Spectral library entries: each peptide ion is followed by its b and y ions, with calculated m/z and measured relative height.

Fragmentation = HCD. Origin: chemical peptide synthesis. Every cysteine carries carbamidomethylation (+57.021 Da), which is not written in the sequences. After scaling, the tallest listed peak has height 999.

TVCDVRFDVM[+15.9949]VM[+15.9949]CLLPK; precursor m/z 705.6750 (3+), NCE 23
147.1128	20 [y(1)]
201.1234	200 [b(2)]
244.1656	170 [y(2)]
357.2496	20 [y(3)]
361.1540	20 [b(3)]
438.7377	20 [y(7) 2+]
497.2266	10 [b(8) 2+]
512.2554	30 [y(8) 2+]
546.7607	10 [b(9) 2+]
620.2784	40 [b(10) 2+]
630.3643	20 [y(5)]
743.3304	20 [b(12) 2+]
770.8879	30 [y(12) 2+]
777.3997	50 [y(6)]
820.4221	80 [y(13) 2+]
823.3457	20 [b(13) 2+]
876.4681	60 [y(7)]
877.9355	140 [y(14) 2+]
878.4189	90 [b(7)]
879.8878	20 [b(14) 2+]
936.4297	30 [b(15) 2+]
957.9509	999 [y(15) 2+]
993.4459	30 [b(8)]
1007.4850	20 [y(16) 2+]
1023.5035	20 [y(8)]
1092.5143	20 [b(9)]
1239.5497	10 [b(10)]

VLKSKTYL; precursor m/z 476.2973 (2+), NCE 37
132.1019	260 [y(1)]
213.1598	210 [b(2)]
295.1652	200 [y(2)]
329.2183	60 [b(6) 2+]
341.2547	10 [b(3)]
370.2211	190 [y(6) 2+]
396.2129	110 [y(3)]
426.7631	120 [y(7) 2+]
428.2867	40 [b(4)]
524.3079	240 [y(4)]
556.3817	40 [b(5)]
611.3399	649 [y(5)]
657.4294	40 [b(6)]
739.4349	999 [y(6)]
852.5189	170 [y(7)]

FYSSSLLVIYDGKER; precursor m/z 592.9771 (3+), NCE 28
175.1190	40 [y(1)]
304.1616	20 [y(2)]
311.1390	190 [b(2)]
384.1878	30 [y(6) 2+]
398.1711	30 [b(3)]
440.7298	40 [y(7) 2+]
489.2780	130 [y(4)]
490.2640	70 [y(8) 2+]
546.8060	60 [y(9) 2+]
603.3481	50 [y(10) 2+]
604.3049	110 [y(5)]
646.8641	90 [y(11) 2+]
690.3801	130 [y(12) 2+]
733.8961	999 [y(13) 2+]
767.3682	330 [y(6)]
798.4033	20 [b(7)]
815.4278	220 [y(14) 2+]
880.4523	460 [y(7)]
979.5208	360 [y(8)]
1092.6047	130 [y(9)]
1205.6888	10 [y(10)]

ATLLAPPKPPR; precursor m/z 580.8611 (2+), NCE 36
173.0921	60 [b(2)]
175.1190	20 [y(1)]
286.1761	130 [b(3)]
297.6897	60 [y(5) 2+]
346.2161	390 [y(6) 2+]
369.2245	120 [y(3)]
381.7347	50 [y(7) 2+]
399.2602	80 [b(4)]
438.2767	10 [y(8) 2+]
470.2973	10 [b(5)]
494.8188	20 [y(9) 2+]
497.3195	20 [y(4)]
594.3722	190 [y(5)]
691.4250	999 [y(6)]
762.4621	350 [y(7)]
875.5461	150 [y(8)]
988.6302	40 [y(9)]

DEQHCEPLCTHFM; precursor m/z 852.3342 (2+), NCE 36
150.0583	70 [y(1)]
245.0768	400 [b(2)]
297.1267	380 [y(2)]
373.1354	180 [b(3)]
400.1374	80 [b(6) 2+]
434.1856	859 [y(3)]
448.6638	310 [b(7) 2+]
505.2058	100 [b(8) 2+]
510.1943	689 [b(4)]
535.2333	260 [y(4)]
585.2211	50 [b(9) 2+]
666.2701	300 [y(10) 2+]
670.2250	490 [b(5)]
695.2640	390 [y(5)]
704.2744	180 [b(11) 2+]
730.2994	30 [y(11) 2+]
777.8087	80 [b(12) 2+]
794.8207	20 [y(12) 2+]
799.2675	999 [b(6)]
808.3480	60 [y(6)]
896.3203	90 [b(7)]
905.4008	509 [y(7)]
1009.4044	270 [b(8)]
1034.4434	80 [y(8)]
1169.4351	150 [b(9)]
1194.4740	180 [y(9)]
1270.4827	120 [b(10)]
1331.5330	60 [y(10)]

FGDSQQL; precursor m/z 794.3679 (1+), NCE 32
132.1019	120 [y(1)]
205.0972	370 [b(2)]
260.1605	370 [y(2)]
320.1241	999 [b(3)]
388.2191	90 [y(3)]
407.1561	589 [b(4)]
535.2147	549 [b(5)]
663.2733	270 [b(6)]

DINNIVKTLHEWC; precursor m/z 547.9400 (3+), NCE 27
179.0485	200 [y(1)]
229.1183	170 [b(2)]
343.1612	20 [b(3)]
365.1278	90 [y(2)]
457.2041	30 [b(4)]
487.2317	40 [y(7) 2+]
494.1704	20 [y(3)]
536.7659	60 [y(8) 2+]
570.2882	30 [b(5)]
574.8248	20 [b(10) 2+]
593.3079	40 [y(9) 2+]
631.2293	50 [y(4)]
639.3461	70 [b(11) 2+]
650.3293	100 [y(10) 2+]
707.3508	999 [y(11) 2+]
732.3857	30 [b(12) 2+]
744.3134	10 [y(5)]
763.8928	10 [y(12) 2+]
845.3610	40 [y(6)]
973.4560	40 [y(7)]
1072.5244	40 [y(8)]

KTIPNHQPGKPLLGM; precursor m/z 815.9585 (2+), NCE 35
150.0583	160 [y(1)]
207.0798	148 [y(2)]
230.1499	234 [b(2)]
320.1638	333 [y(3)]
343.2340	370 [b(3)]
530.3007	888 [y(5)]
539.2973	111 [y(10) 2+]
551.3118	86 [b(10) 2+]
599.8382	74 [b(11) 2+]
644.8452	247 [y(12) 2+]
656.3802	123 [b(12) 2+]
691.3886	222 [b(6)]
701.3872	111 [y(13) 2+]
712.9222	222 [b(13) 2+]
715.4171	62 [y(7)]
741.4330	111 [b(14) 2+]
812.4698	999 [y(8)]
819.4471	468 [b(7)]
940.5284	62 [y(9)]
973.5214	123 [b(9)]
1077.5874	86 [y(10)]
1101.6163	210 [b(10)]
1288.6831	234 [y(12)]

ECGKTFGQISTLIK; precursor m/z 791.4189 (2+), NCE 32
147.1128	679 [y(1)]
260.1969	599 [y(2)]
290.0805	380 [b(2)]
347.1020	100 [b(3)]
373.2809	200 [y(3)]
474.3286	190 [y(4)]
475.1969	80 [b(4)]
511.2422	110 [b(9) 2+]
554.7582	60 [b(10) 2+]
561.3607	519 [y(5)]
576.2446	200 [b(5)]
618.3715	120 [y(11) 2+]
646.8823	190 [y(12) 2+]
674.4447	200 [y(6)]
718.3661	90 [b(13) 2+]
723.3130	110 [b(6)]
726.8976	280 [y(13) 2+]
802.5033	60 [y(7)]
859.5247	519 [y(8)]
908.3931	80 [b(8)]
1006.5931	719 [y(9)]
1021.4772	80 [b(9)]
1107.6409	999 [y(10)]
1292.7573	270 [y(12)]
1322.6409	90 [b(12)]

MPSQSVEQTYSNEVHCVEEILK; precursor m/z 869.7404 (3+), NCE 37
147.1128	999 [y(1)]
229.1005	280 [b(2)]
260.1969	859 [y(2)]
316.1326	400 [b(3)]
373.2809	210 [y(3)]
444.1911	190 [b(4)]
502.3235	200 [y(4)]
514.2657	280 [y(8) 2+]
531.2231	210 [b(5)]
563.7999	70 [y(9) 2+]
630.2916	160 [b(6)]
631.3661	200 [y(5)]
685.3427	70 [y(11) 2+]
728.8586	130 [y(12) 2+]
730.4345	250 [y(6)]
759.3342	220 [b(7)]
810.3903	80 [y(13) 2+]
887.3928	140 [b(8)]
890.4652	490 [y(7)]
988.4404	80 [b(9)]
989.4648	180 [y(16) 2+]
1027.5240	759 [y(8)]
1053.4487	90 [b(18) 2+]
1126.5925	220 [y(9)]
1238.5867	50 [y(21) 2+]
1255.6351	80 [y(10)]
1369.6780	130 [y(11)]
1456.7101	290 [y(12)]
1619.7734	130 [y(13)]
1720.8210	110 [y(14)]

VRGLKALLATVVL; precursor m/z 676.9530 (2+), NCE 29
132.1019	68 [y(1)]
231.1703	182 [y(2)]
256.1768	23 [b(2)]
330.2387	11 [y(3)]
369.7529	45 [b(7) 2+]
426.2823	102 [b(4)]
431.2864	23 [y(4)]
461.8135	148 [b(9) 2+]
502.3235	11 [y(5)]
512.3373	375 [b(10) 2+]
554.3773	57 [b(5)]
561.8715	999 [b(11) 2+]
611.4057	363 [b(12) 2+]
625.4144	68 [b(6)]
738.4985	170 [b(7)]
851.5825	170 [b(8)]
922.6196	170 [b(9)]
1023.6673	79 [b(10)]
1122.7357	159 [b(11)]

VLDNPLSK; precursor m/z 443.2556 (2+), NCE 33
147.1128	130 [y(1)]
213.1598	180 [b(2)]
234.1448	280 [y(2)]
328.1867	30 [b(3)]
347.2289	70 [y(3)]
442.2296	10 [b(4)]
444.2816	729 [y(4)]
558.3246	320 [y(5)]
673.3515	999 [y(6)]
786.4356	639 [y(7)]